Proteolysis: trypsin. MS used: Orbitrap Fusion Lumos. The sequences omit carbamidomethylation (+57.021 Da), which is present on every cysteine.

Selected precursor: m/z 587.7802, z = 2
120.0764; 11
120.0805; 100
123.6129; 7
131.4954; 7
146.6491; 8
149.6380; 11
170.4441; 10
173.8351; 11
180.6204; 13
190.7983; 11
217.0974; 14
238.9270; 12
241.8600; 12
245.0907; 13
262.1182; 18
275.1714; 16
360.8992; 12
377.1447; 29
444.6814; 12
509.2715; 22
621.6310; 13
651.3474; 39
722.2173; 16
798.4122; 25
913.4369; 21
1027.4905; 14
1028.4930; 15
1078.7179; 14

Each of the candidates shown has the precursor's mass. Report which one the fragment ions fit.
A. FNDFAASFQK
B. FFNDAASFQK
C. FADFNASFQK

Answer: A
b and y ions matched in the spectrum: 8 for A, 4 for B and 3 for C.

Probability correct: 99%
Assigned peaks: y2 275.1714; y4 509.2715; y6 651.3474; y7 798.4122; y8 913.4369; y9 1027.4905; b2 262.1182; b3 377.1447; b2-NH3 245.0907; immonium F 120.0805; y9 M+1 1028.4930